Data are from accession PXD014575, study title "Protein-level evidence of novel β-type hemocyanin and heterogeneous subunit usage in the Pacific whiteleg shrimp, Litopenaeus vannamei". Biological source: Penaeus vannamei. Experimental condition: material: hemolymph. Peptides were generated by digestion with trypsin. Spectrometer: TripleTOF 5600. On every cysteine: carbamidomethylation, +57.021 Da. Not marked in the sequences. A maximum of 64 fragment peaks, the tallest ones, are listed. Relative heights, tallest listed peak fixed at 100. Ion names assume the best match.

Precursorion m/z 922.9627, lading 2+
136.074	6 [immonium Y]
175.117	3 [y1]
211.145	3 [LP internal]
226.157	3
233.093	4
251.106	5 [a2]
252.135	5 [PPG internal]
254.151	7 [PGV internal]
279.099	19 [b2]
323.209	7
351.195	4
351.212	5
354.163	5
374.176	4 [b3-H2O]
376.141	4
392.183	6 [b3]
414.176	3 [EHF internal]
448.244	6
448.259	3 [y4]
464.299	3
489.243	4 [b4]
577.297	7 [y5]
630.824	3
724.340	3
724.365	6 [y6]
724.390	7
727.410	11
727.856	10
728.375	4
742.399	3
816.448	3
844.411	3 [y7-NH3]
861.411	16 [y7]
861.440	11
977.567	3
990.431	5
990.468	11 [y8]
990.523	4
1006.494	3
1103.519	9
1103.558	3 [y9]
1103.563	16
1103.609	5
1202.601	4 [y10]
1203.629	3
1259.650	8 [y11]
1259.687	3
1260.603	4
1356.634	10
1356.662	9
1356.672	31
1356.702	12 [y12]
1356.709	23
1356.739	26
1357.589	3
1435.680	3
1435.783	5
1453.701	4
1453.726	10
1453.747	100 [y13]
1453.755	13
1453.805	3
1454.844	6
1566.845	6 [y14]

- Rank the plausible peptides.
  1. YDLPPGVLEHFETATR: secure, 99%

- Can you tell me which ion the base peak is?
  Peak at m/z 1453.747, assigned y13: the last 13 residues (PPGVLEHFETATR), charge 1+.

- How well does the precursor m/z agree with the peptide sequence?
  The calculated value is m/z 922.9625, and the resulting error is +0.2 ppm.

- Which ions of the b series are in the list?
  b2, b3 and b4.

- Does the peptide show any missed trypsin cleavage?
  No.